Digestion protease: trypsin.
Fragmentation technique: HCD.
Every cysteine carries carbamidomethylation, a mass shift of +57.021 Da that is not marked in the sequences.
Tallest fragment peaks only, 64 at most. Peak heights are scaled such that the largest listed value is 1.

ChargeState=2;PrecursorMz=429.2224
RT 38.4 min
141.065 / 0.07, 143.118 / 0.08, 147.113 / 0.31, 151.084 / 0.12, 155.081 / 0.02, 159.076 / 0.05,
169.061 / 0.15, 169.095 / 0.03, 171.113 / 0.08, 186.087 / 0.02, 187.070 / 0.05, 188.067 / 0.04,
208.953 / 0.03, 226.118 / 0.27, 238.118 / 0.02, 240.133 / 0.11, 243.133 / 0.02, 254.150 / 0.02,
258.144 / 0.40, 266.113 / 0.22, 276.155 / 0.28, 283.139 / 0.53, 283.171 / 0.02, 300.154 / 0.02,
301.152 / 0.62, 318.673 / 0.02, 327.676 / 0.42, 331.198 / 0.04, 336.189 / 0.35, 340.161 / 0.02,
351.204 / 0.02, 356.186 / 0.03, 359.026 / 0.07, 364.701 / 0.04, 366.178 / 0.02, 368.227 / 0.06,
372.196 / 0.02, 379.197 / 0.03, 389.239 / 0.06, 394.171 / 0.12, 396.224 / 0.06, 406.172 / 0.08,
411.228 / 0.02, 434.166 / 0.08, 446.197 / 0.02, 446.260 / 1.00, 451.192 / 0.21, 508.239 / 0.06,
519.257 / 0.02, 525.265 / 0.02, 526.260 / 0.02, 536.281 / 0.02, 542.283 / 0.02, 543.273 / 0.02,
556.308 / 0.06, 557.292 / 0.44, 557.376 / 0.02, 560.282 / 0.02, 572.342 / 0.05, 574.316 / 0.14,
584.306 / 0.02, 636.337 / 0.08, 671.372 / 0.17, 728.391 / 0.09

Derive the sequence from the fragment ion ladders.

Converting the precursor at m/z 429.2224 (2+) to neutral mass gives 856.430 Da.

Series: y; read from: C-terminus; start: water plus a proton (19.018):
y1 147.113: +128.095 = K
y2 276.155: +129.042 = E
y3 389.239: +113.084 = L/I
y4 446.260: +57.021 = G
y5 574.316: +128.056 = Q
y6 671.372: +97.056 = P
y7 728.391: +57.019 = G
Intact peptide (MH+) less the final y ion: 129.05 = E

Record: peptide EGPQGIEK, matched; mass 856.429 Da, calculated. These steps cannot tell L from I.

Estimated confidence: high, 99%
Peak identities: 143.118 int. GI-CO | 147.113 y1 | 155.081 int. GP | 159.076 a2 | 169.061 b2-H2O | 171.113 int. GI | 186.087 int. QG | 187.070 b2 | 226.118 int. PQ | 243.133 int. IE | 258.144 y2-H2O | 266.113 b3-H2O | 276.155 y2 | 283.139 int. GPQ | 300.154 int. GIE | 327.676 y6-NH3^2 | 336.189 y6^2 | 340.161 int. GPQG | 356.186 y7-NH3^2 | 364.701 y7^2 | 389.239 y3 | 394.171 b4-H2O | 396.224 int. PQGI | 446.260 y4 | 451.192 b5-H2O | 525.265 int. PQGIE | 556.308 y5-H2O | 557.292 y5-NH3 | 574.316 y5 | 671.372 y6 | 728.391 y7